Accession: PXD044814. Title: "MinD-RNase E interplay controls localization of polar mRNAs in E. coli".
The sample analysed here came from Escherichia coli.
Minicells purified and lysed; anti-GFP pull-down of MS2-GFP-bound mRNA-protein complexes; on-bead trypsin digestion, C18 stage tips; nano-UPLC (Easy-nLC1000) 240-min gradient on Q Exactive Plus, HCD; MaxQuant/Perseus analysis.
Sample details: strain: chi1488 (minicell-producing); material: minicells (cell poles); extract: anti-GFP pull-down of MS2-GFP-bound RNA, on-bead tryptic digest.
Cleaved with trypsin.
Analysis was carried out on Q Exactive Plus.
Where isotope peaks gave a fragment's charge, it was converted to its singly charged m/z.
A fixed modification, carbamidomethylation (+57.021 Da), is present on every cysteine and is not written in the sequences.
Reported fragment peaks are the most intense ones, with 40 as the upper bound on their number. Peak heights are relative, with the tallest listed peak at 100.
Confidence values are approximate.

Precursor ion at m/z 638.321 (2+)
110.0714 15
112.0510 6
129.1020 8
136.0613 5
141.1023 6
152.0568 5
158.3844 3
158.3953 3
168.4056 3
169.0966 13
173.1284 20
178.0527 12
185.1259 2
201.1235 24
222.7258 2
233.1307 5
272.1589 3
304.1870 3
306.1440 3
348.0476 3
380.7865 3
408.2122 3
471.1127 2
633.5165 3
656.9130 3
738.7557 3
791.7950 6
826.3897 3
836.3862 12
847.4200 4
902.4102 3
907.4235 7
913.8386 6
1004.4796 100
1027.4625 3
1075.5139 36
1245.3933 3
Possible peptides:
#1 TVAPAGGEAFEAR 0.90
Molecular formula: C55H86N16O19; Calculated mass: 1274.6255 Da; Share of listed intensity explained: 64%; Backbone bonds with an ion: 4 of 12; From protein: Cysteine--tRNA ligase (cysS, Q8XCT9); Position in protein: 329-341; Organism: Escherichia coli; Observed mass: 1274.627 Da; Order taken from the database: T1-V2, G6-R13
Peak labels: 141.1023 = internal AP-CO | 169.0966 = internal AP | 173.1284 = a2 | 201.1235 = b2 | 272.1589 = b3 | 836.3862 = y8 | 907.4235 = y9 | 1004.4796 = y10 | 1075.5139 = y11